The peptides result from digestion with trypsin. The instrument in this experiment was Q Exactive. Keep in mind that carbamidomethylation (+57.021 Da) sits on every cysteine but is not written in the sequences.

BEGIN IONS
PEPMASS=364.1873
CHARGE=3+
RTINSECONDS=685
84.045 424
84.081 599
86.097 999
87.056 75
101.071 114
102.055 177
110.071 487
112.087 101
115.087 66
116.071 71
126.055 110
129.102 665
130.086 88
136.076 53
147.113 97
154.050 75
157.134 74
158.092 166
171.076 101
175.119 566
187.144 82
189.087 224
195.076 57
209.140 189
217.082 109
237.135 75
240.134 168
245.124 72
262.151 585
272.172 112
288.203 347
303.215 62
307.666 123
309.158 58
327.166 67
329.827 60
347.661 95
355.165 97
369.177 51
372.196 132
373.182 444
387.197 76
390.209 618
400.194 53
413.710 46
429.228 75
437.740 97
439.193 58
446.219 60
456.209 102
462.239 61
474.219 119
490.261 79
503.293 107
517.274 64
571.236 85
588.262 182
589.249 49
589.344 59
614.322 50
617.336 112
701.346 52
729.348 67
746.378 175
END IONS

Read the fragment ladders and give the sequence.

The neutral mass calculated from the precursor m/z 364.1873 and charge 3+ is 1089.540 Da.

Reading the y ions from the C-terminus, with water plus a proton (19.018) as the start:
y1 175.119: +156.101 = R
y2 262.151: +87.032 = S
y3 390.209: +128.058 = Q
y4 503.293: +113.084 = L/I
y5 617.336: +114.043 = N
y6 746.378: +129.042 = E
Between the last y ion and the whole peptide (MH+): 344.17 = a gap that this step does not resolve

b ladder, starting at 1.007 for a proton, read from the N-terminus:
b2 217.082: +216.075 = a mass that would fit D + T, or E + S
b4 474.219: +257.137 = a mass that would fit E + K, or R + T
b5 588.262: +114.043 = N
b6 701.346: +113.084 = L/I
How far from the last b ion to MH+ minus water? 371.19 = a gap that this step does not resolve

b 217.082 plus y 746.378 differs from the neutral mass plus two protons by 128.09 = K

Sequence with mass gaps: <gap 216.075>KENLQSR. L is written for L/I.

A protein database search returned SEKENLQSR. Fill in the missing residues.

216.075 = SE (calculated 216.075)
Its calculated mass is 1089.541 Da, and the precursor gives 1089.540.

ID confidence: 99%
Assigned peaks: 175.12 is y1, 262.15 is y2, 390.21 is y3, 503.29 is y4, 617.34 is y5, 746.38 is y6, 437.74 is y7 2+, 217.08 is b2, 474.22 is b4, 588.26 is b5, 701.35 is b6, 158.09 is y1-NH3, 245.12 is y2-NH3, 372.20 is y3-H2O, 373.18 is y3-NH3, 729.35 is y6-NH3, 429.23 is y7-NH3 2+, 327.17 is b3-H2O, 456.21 is b4-H2O, 571.24 is b5-NH3, 189.09 is a2, 84.05 is immonium E-H2O, 84.08 is immonium K-NH3, 86.10 is immonium L/I, 87.06 is immonium N, 101.07 is immonium Q, 102.06 is immonium E, 112.09 is immonium R-NH3